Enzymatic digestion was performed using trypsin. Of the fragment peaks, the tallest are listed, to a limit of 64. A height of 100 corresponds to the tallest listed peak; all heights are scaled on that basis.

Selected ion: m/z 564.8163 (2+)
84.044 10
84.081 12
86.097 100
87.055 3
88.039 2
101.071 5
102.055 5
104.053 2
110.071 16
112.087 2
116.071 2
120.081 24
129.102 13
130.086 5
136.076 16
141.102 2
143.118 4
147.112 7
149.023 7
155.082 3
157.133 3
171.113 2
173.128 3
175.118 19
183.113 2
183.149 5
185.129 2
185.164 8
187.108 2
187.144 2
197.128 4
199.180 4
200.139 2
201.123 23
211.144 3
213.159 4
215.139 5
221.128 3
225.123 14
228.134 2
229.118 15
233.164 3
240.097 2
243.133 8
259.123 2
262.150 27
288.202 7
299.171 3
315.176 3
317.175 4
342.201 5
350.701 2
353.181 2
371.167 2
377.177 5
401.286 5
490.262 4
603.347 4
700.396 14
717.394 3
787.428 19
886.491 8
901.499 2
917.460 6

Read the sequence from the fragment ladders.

Given a precursor m/z of 564.8163 and a charge of 2+, the neutral mass equals 1127.618 Da.

y series, reading in from the C-terminus, initial value water plus a proton (19.018):
y1 175.118: +156.100 = R
y2 288.202: +113.084 = L/I
y3 401.286: +113.084 = L/I
y5 603.347: +202.061 = a gap consistent with A + M, or D + S
y6 700.396: +97.049 = P
y7 787.428: +87.032 = S
y8 886.491: +99.063 = V
What remains between the final y ion and the whole peptide (MH+)? 242.13 = a gap consistent with E + L/I, or K + N

b ladder (N-terminus first), start = proton (1.007):
b2 243.133: +242.126 = a gap consistent with E + L/I, or K + N
b3 342.201: +99.068 = V

Sequence with mass gaps: [242.126]VSP[202.061]LLR. L = Leu or Ile.

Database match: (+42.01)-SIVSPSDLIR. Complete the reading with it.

242.126: (+42.01)-SI, 242.127 by calculation
202.061: SD, 202.059 by calculation
Whole peptide: calculated 1127.619 Da, measured 1127.618.

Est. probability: 0.99
Explained peaks:
imm L/I: 86.10
imm D: 88.04
a(1): 102.06
imm R-NH3: 112.09
y(1): 175.12
int IV-CO: 185.16
int VS: 187.11
int DL-CO: 201.12
int IV: 213.16
a(2): 215.14
b(2)-H2O: 225.12
int DL: 229.12
b(2): 243.13
y(2): 288.20
b(3): 342.20
y(6)++: 350.70
y(3): 401.29
y(5): 603.35
y(6): 700.40
y(7): 787.43
y(8): 886.49